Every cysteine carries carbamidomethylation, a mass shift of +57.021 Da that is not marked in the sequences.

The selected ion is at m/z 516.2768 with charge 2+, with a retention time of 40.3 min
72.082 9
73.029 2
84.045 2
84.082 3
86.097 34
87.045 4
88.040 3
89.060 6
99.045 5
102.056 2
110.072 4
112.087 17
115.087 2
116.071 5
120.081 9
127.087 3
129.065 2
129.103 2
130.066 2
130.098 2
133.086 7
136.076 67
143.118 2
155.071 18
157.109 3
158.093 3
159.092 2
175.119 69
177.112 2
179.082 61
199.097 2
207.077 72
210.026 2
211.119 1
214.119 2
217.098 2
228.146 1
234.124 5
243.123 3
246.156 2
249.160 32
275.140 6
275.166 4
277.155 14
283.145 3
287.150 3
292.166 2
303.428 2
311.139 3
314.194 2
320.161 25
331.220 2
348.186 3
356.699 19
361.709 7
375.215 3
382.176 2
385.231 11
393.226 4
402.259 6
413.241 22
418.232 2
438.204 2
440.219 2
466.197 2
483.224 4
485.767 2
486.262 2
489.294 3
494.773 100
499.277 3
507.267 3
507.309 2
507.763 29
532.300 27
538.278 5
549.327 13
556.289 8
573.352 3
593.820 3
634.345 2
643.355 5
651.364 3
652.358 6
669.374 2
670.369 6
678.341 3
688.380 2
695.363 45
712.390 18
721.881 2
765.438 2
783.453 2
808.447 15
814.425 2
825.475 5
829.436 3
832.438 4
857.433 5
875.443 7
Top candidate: (carb)-YLYFARR
Certainty: 0.90
Mods: carbamylation on the N-terminus
Calculated mass: 1030.5348 Da
Precursor error: +4.1 ppm
Cleavages seen: 6 of 6
Protein: Rubrerythrin (rbr, A0A0S4KSY1)
Residues: 28-34
Protein's organism: Candidatus Nitrospira
Precursor neutral mass: 1030.539 Da
Peaks accounted for:
86.097: Imm-L/I
112.087: Imm-R-NH3
120.081: Imm-F
136.076: Imm-Y
157.109: y1-H2O
158.093: y1-NH3
175.119: y1
179.082: a1
207.077: b1
228.146: internal AR
249.160: internal LY-CO
275.166: y4++
277.155: internal LY
283.145: internal YF-CO
292.166: a2
311.139: internal YF
314.194: y2-NH3
320.161: b2
331.220: y2
348.186: y5-NH3++
356.699: y5++
375.215: internal FAR
382.176: internal YFA
385.231: y3-NH3
402.259: y3
413.241: y6++
483.224: b3
507.267: parent-H2O++
507.763: parent-NH3++
532.300: y4-NH3
538.278: internal YFAR
549.327: y4
695.363: y5-NH3
712.390: y5
808.447: y6-NH3
825.475: y6
829.436: a6
857.433: b6

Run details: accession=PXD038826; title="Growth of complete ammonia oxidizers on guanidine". Origin (species): Candidatus Nitrospira inopinata. Proteomics of the comammox bacterium Nitrospira inopinata grown on guanidine or ammonium as sole substrate. The design compares protein expression between the two substrate treatments, with replicate cultures. Protein digestion was performed with trypsin. Spectra from Q Exactive HF, fragmentation method HCD.